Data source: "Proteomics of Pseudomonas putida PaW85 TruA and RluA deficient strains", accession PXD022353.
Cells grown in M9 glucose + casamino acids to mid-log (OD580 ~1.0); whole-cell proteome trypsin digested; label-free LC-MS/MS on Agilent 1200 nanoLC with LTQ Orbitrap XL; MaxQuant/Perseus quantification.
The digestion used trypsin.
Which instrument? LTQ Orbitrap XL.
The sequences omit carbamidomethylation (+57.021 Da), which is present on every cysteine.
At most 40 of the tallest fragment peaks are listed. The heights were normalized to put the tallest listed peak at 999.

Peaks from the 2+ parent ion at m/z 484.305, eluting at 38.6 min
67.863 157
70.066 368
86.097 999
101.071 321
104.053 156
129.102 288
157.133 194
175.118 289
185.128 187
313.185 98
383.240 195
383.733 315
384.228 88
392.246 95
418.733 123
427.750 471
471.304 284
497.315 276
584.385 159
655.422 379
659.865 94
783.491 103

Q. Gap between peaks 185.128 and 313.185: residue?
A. The residue mass of glutamine (Q) is 128.059, which matches the gap of 128.057.

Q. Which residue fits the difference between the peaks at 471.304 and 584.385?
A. gap=113.081; residue=leucine or isoleucine (L/I); residue mass=113.084

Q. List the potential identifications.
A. IAQALAKPR - 99%

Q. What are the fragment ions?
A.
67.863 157 unassigned
70.066 368 imm. P
86.097 999 imm. L/I
101.071 321 imm. Q
104.053 156 unassigned
129.102 288 unassigned
157.133 194 a2+
175.118 289 y1+
185.128 187 b2+
313.185 98 b3+
383.240 195 y3-NH3+
383.733 315 y7-NH3++
384.228 88 b4+
392.246 95 y7++
418.733 123 unassigned
427.750 471 unassigned
471.304 284 y4+
497.315 276 b5+
584.385 159 y5+
655.422 379 y6+
659.865 94 unassigned
783.491 103 y7+

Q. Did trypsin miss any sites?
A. No missed sites.

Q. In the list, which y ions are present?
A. y1, y4, y5, y6 and y7.